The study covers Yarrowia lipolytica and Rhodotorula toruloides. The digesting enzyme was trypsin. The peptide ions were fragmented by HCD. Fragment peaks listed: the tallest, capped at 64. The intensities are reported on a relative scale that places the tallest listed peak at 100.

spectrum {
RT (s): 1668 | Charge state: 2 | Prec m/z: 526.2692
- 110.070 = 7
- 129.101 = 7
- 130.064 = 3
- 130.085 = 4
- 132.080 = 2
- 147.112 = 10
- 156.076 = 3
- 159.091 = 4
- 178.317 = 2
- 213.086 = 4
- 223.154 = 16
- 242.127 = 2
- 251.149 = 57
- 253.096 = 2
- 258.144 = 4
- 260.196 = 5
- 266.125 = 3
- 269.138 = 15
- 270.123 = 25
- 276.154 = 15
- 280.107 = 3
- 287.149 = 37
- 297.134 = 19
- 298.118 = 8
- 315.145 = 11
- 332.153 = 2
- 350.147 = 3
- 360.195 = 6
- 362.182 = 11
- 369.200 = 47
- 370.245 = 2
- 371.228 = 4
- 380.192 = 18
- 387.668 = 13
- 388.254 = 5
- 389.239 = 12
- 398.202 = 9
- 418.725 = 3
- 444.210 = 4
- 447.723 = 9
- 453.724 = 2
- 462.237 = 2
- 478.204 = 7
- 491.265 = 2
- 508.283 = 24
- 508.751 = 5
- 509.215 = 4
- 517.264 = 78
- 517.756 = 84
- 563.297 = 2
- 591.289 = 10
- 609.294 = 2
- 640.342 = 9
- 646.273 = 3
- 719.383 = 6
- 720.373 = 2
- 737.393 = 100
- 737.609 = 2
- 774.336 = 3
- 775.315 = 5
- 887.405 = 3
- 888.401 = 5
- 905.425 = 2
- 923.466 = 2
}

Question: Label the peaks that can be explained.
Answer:
- 147.112: y1 +K
- 260.196: y2 +L
- 388.254: y3 +Q
- 640.342: y5 +DH
- 737.393: y6 +P
- 369.200: y6++
- 923.466: y7 +W
- 462.237: y7++
- 315.145: b2 +QW
- 905.425: b7
- 129.101: y1-H2O
- 130.085: y1-NH3
- 370.245: y3-H2O
- 371.228: y3-NH3
- 508.283: y4-NH3
- 719.383: y6-H2O
- 720.373: y6-NH3
- 360.195: y6-H2O++
- 453.724: y7-NH3++
- 297.134: b2-H2O
- 298.118: b2-NH3
- 509.215: b4-H2O
- 646.273: b5-H2O
- 774.336: b6-H2O
- 775.315: b6-NH3
- 387.668: b6-H2O++
- 887.405: b7-H2O
- 888.401: b7-NH3
- 444.210: b7-H2O++
- 287.149: a2
- 517.264: parent-H2O++
- 517.756: parent-NH3++
- 213.086: internal-PD
- 266.125: internal-HQ
- 350.147: internal-PDH
- 478.204: internal-PDHQ
- 591.289: internal-PDHQL
- 110.070: immonium H
- 159.091: immonium W

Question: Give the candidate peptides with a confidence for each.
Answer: QWPDHQLK
Confidence: confident, 99%

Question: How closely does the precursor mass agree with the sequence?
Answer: The calculated m/z is 526.2696, so the error is -0.8 ppm.